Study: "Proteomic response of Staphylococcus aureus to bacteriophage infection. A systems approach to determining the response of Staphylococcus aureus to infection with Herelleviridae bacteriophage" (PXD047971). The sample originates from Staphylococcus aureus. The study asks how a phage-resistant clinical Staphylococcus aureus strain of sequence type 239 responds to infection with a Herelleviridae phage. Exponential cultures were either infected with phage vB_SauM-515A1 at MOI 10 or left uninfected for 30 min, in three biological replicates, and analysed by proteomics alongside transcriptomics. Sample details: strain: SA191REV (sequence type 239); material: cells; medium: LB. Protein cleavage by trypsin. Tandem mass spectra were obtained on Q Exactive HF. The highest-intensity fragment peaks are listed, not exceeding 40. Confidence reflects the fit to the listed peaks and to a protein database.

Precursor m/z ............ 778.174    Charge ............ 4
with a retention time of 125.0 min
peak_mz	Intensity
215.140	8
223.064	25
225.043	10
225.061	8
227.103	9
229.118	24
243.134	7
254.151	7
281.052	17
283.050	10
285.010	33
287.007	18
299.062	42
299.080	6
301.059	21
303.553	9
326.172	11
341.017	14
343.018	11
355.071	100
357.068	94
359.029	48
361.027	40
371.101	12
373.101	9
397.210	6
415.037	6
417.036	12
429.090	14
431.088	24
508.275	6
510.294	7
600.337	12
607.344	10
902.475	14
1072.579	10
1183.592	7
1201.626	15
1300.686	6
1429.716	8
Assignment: VEIAPEVLSVIASIATSEVEGITGHFAELK
ID confidence: probable, 90%
Runners-up: none found
Modified residues: none; Elemental formula: C140H229N33O46; Theoretical neutral mass: 3108.6594 Da; Explained intensity: 14%; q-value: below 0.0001; Observed mass: 3108.667 Da; Order not shown by the fragments: V1-E2, I3-P5, E6-S17, T23-H25, F26-K30
Identified fragments: 229.118: b2 | 1201.626: y11 | 902.475: y8 | 1072.579: y10 | 607.344: y5 | 1429.716: y13 | 1183.592: y11-H2O | 510.294: b5 | 508.275: y9²⁺ | 1300.686: y12